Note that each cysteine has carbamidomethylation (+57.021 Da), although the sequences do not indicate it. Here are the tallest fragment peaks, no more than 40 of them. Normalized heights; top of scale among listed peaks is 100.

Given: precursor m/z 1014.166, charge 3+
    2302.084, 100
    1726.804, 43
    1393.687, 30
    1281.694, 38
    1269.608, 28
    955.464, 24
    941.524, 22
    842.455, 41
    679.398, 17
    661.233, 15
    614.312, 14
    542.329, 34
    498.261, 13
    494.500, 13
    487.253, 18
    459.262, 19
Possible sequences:
#1 ATSNICTAQALLANM[Oxidation]AAM[Oxidation]YAVYHGPAGLK (confidence 90%)
Molecular formula: C131H210N36O41S3; Theoretical neutral mass: 3039.4616 Da; Share of listed intensity explained: 43%; Bond coverage: 7 of 28; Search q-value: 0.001; Measured neutral mass: 3039.476 Da
Assignments:
542.33 y6
679.40 y7
842.46 y8
941.52 y9
1393.69 y13
955.46 y18²⁺
487.25 b5
498.26 y10-NH3²⁺

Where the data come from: Sample organism: Arabidopsis thaliana. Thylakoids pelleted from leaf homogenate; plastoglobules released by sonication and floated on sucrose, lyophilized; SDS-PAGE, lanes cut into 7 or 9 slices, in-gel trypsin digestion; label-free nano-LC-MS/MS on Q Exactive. Sample conditions: strain: Col-0; time: 2.5 weeks growth; medium: soil, 16 hour photoperiod. Proteins were subjected to digestion with trypsin. The mass spectrometer was Q Exactive.